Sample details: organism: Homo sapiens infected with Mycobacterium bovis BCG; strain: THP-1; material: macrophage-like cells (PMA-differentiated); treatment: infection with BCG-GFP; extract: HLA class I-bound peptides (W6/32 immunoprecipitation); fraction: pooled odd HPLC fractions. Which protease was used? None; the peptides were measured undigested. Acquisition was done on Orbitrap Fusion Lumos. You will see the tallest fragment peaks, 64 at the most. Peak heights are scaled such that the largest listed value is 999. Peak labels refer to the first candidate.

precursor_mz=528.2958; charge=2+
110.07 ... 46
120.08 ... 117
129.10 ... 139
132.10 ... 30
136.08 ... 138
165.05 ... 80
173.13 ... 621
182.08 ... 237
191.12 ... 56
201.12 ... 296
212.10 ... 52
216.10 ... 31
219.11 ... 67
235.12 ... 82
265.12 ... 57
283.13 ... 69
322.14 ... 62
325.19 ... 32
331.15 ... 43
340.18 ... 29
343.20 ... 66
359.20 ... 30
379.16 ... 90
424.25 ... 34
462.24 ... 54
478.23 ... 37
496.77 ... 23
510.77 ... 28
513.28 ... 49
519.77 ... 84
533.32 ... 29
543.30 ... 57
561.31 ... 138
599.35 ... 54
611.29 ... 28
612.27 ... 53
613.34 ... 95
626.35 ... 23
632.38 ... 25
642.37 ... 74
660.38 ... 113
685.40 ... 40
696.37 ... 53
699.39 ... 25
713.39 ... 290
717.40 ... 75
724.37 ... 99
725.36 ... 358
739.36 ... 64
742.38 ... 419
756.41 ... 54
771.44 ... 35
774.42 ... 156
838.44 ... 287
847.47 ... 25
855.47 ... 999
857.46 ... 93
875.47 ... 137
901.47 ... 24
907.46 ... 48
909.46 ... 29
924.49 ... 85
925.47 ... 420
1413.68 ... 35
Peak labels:
m/z 132.10: y1
m/z 343.20: y3
m/z 613.34: y5
m/z 742.38: y6
m/z 855.47: y7
m/z 201.12: b2
m/z 599.35: b5
m/z 713.39: b6
m/z 924.49: b8
m/z 325.19: y3-H2O
m/z 724.37: y6-H2O
m/z 725.36: y6-NH3
m/z 838.44: y7-NH3
m/z 907.46: b8-NH3
m/z 173.13: a2
m/z 685.40: a6
m/z 212.10: internal NP
m/z 513.28: internal LERN
Putative peptide: SLLERNPNL
Assignment confidence: 99%
PTMs: none; Mass error: -0.1 ppm; Intensity explained: 54%; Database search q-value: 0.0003; Protein: Ran-binding protein 9 (RANBP9, Q96S59); Order taken from the database: S1-L2, P7-N8
Likely co-fragmented peptide: HPNLVVGGTY [z=2] - y1 182.08, b2 235.12, y2 283.13, b4 462.24, b5 561.31, b6 660.38, b7 717.40, b8 774.42, b9 875.47